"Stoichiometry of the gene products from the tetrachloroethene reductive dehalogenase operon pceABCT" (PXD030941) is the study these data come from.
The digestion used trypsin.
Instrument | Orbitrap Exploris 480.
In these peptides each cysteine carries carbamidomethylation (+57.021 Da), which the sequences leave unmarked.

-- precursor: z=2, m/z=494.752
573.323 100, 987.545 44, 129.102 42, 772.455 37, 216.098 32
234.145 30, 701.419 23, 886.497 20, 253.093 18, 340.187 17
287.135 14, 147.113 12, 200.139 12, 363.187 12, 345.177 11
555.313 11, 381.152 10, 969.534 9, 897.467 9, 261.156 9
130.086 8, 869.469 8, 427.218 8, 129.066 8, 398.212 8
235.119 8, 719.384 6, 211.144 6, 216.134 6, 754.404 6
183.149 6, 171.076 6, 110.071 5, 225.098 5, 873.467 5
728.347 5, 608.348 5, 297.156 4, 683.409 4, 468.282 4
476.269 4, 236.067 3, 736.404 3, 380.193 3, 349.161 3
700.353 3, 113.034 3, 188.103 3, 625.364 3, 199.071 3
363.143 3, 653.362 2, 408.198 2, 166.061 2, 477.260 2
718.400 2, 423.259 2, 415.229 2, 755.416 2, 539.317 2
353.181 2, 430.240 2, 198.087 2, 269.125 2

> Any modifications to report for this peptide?
No, nothing to report.

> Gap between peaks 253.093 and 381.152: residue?
The step is 128.059; glutamine (Q) has residue mass 128.059 and matches it.

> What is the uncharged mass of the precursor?
Take the m/z, subtract 1.00728, multiply what remains by 2, and you get 987.489 Da.

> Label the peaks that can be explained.
129.10 y1-H2O | 253.09 b2 | 147.11 y1 | 381.15 b3 | 261.16 y2 | 130.09 y1-NH3 | 398.21 y3 | 719.38 y6-NH3 | 110.07 imm H | 225.10 a2 | 873.47 y7 | 728.35 b6 | 608.35 y5 | 736.40 y6 | 700.35 a6 | 363.14 b3-H2O

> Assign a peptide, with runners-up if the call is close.
DHQLPHNK
Reliability: 0.99
Likely also present: TNAKPIESK/2 at m/z 494.28, with 216.10 b2 | 234.15 y2 | 287.14 b3 | 363.19 y3 | 415.23 b4 | 476.27 y4 | 573.32 y5 | 625.36 b6 | 701.42 y6 | 754.40 b7 | 772.46 y7 | 886.50 y8